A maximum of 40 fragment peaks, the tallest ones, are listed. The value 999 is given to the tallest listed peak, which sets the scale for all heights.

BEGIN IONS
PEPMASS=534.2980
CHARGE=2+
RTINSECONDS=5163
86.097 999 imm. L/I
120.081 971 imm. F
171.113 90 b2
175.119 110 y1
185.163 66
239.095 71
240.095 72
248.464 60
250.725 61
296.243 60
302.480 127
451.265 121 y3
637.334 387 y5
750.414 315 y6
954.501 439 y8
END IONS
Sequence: IGFLADYLR
Match confidence: firm
Calculated monoisotopic mass: 1066.5811 Da; Bonds covered: 6 of 8; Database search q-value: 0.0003; Measured neutral mass: 1066.581 Da; Order not shown by the fragments: A5-D6, Y7-L8

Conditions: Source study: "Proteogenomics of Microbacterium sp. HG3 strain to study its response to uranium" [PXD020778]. Taxonomy: Microbacterium sp. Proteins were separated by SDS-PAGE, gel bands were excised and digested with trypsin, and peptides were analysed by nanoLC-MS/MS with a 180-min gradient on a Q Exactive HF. Sample conditions: strain: HG3. Protease used: trypsin. The measurements were made on Q Exactive HF.